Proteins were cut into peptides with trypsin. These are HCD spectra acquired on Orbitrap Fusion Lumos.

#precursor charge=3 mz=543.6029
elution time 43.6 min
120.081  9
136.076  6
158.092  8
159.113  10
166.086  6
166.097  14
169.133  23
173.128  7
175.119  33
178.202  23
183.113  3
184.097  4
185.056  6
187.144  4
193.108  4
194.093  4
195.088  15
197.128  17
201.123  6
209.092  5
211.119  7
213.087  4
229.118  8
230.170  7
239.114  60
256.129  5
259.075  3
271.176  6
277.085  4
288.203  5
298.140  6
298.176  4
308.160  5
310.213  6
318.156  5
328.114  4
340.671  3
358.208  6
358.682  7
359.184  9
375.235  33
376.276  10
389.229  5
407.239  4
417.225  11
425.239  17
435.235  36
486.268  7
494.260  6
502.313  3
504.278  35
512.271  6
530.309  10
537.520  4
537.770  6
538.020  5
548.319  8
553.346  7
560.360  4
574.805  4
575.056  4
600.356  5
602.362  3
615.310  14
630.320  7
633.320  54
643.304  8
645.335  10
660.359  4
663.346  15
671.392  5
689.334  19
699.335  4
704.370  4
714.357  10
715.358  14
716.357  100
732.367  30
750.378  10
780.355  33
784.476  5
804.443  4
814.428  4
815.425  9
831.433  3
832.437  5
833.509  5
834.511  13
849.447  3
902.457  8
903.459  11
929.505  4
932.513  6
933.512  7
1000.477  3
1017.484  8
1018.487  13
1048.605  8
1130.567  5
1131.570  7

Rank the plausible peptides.
HTPVLDSVM(ox)EESLR, probability 0.99

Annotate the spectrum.
158.092  y1-NH3
169.133  int(PV-CO)
173.128  int(SL-CO)
175.119  y1
183.113  int(SL-H2O)
197.128  int(PV)
201.123  int(SL)
211.119  a2
229.118  int(LD)
239.114  b2
259.075  int(M(ox)E-H2O)
271.176  y2-NH3
277.085  int(M(ox)E)
288.203  y2
298.176  int(TPV)
308.160  y5-H2O 2+
310.213  int(PVL)
318.156  b3-H2O
358.208  y3-NH3
375.235  y3
407.239  a4
417.225  b4-H2O
425.239  int(PVLD)
435.235  b4
486.268  y4-H2O
504.278  y4
512.271  int(PVLDS)
530.309  b5-H2O
548.319  b5
615.310  y5-H2O
633.320  y5
645.335  b6-H2O
663.346  b6
716.357  y6-CH4SO
732.367  b7-H2O
750.378  b7
780.355  y6
815.425  y7-CH4SO
831.433  b8-H2O
849.447  b8
902.457  y8-CH4SO
1017.484  y9-CH4SO
1130.567  y10-CH4SO